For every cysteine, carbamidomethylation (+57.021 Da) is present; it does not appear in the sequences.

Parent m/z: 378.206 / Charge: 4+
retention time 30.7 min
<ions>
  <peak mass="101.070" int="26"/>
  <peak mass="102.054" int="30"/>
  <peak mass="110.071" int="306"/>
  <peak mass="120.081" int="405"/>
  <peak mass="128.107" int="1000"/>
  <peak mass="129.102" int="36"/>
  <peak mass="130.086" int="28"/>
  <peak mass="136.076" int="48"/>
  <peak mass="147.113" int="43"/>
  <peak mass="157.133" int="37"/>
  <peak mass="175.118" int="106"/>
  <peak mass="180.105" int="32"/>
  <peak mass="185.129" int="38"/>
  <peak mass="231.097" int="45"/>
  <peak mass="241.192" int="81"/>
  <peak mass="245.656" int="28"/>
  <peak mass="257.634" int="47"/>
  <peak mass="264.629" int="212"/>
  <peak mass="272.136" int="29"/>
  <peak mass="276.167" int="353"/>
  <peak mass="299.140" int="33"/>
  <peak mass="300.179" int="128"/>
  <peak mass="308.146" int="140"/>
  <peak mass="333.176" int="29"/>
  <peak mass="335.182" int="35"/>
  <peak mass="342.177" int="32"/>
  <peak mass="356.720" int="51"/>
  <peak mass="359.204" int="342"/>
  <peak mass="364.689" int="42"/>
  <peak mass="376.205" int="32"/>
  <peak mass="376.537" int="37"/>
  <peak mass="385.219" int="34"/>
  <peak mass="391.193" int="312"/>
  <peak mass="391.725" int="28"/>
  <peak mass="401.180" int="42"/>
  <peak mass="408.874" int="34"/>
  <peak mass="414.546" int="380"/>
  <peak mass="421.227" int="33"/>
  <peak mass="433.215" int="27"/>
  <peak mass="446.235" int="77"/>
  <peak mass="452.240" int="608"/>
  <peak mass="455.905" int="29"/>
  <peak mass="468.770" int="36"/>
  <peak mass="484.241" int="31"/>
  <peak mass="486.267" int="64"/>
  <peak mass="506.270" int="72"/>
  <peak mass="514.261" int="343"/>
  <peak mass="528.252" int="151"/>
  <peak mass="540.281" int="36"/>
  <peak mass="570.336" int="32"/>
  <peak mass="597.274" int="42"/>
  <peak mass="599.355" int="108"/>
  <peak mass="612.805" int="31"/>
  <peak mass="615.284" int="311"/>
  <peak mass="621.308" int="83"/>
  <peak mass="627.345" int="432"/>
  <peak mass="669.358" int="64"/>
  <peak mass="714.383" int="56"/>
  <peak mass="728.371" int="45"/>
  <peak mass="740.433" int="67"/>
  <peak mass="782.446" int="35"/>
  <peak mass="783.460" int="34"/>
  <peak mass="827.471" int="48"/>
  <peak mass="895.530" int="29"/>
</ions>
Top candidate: [Acetyl]-LIDREIISHDTR (99%)
Mods: acetylation on the N-terminus
Cleavages seen: 10 of 11
Protein's organism: Homo sapiens
Observed mass: 1508.795 Da
Order not fixed by the main ion series: R4-E5
Annotation: 102.054 [imm. E]; 110.071 [imm. H]; 128.107 [a1]; 175.118 [y1]; 241.192 [a2]; 264.629 [y4^2+]; 272.136 [int DR]; 276.167 [y2]; 299.140 [y5-H2O^2+]; 308.146 [y5^2+]; 335.182 [b5^2+]; 364.689 [y6^2+]; 376.205 [y9^3+]; 376.537 [y9^3+ isotope]; 385.219 [int IDR]; 391.193 [y3]; 391.725 [b6^2+]; 401.180 [int DRE]; 414.546 [y10^3+]; 421.227 [y7^2+]; 452.240 [y11^3+]; 514.261 [int IDRE]; 528.252 [y4]; 597.274 [y5-H2O]; 612.805 [y10-NH3^2+]; 615.284 [y5]; 621.308 [y10^2+]; 669.358 [b5]; 728.371 [y6]; 782.446 [b6]; 895.530 [b7]

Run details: Origin (species): Homo sapiens. Proteins were digested with trypsin. Fragmented by HCD.